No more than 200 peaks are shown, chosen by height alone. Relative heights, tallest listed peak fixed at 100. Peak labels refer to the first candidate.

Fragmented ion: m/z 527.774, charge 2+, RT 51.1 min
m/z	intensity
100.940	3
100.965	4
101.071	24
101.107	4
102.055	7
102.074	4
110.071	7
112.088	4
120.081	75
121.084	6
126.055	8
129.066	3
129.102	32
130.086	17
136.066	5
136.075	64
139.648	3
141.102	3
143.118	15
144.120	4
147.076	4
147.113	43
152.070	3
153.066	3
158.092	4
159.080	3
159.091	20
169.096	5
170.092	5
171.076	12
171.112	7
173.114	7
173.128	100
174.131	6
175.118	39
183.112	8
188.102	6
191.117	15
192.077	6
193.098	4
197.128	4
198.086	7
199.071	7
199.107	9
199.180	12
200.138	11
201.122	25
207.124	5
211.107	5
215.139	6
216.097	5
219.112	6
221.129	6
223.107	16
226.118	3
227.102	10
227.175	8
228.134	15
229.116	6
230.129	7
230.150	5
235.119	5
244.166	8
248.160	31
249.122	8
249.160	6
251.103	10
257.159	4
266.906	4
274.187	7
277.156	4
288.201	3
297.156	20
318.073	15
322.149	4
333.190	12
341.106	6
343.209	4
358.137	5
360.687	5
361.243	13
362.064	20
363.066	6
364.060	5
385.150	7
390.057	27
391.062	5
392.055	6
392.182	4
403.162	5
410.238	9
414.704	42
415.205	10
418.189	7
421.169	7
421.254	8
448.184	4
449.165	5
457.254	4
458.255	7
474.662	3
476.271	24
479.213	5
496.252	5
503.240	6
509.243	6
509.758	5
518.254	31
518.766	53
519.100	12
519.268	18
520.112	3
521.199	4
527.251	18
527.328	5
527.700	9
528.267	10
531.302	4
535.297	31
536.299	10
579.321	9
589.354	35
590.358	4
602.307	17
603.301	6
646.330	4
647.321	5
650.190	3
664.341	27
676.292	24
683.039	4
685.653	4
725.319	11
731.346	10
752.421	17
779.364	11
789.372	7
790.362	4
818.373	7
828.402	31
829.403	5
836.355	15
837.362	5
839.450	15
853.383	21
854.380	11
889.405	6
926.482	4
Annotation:
  101.071 a1
  101.107 imm K
  102.074 a1 M+1
  129.102 y1-H2O
  130.086 y1-NH3
  136.075 imm Y
  147.113 y1
  188.102 a2
  198.086 b2-H2O
  199.071 b2-NH3
  216.097 b2
  230.129 y4-NH3 2+
  230.150 y2-H2O
  248.160 y2
  249.160 y2 M+1
  361.243 y3
  392.182 int. YLD
  448.184 b4-H2O
  449.165 b4-NH3
  458.255 y4-H2O
  476.271 y4
  479.213 int. SYLD
  518.766 p-H2O 2+
  519.268 p-H2O 2+ M+1
  589.354 y5
  590.358 y5 M+1
  676.292 b6-H2O
  752.421 y6
  789.372 b7-H2O
  790.362 b7-NH3
  839.450 y7
  926.482 y8
Call: QSSYLDITK
P(correct): 0.99
Other contenders: n/a
PTMs: none; Formula: C46H75N11O17; Monoisotopic mass: 1053.5342 Da; Intensity explained: 30%; Backbone bonds with an ion: 8 of 8

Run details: Sample: Marchantia polymorpha. Conditions of this sample: run type: fraction series; material: thallus with rhizoids; pooled conditions: Tak-1, Tak-2, Mpfer-1, Mpmri-1; extract: strong cation exchange fractionation; fraction: SCX fraction 7. The digesting enzyme was trypsin. The instrument in this experiment was Q Exactive Plus; ions were fragmented by HCD.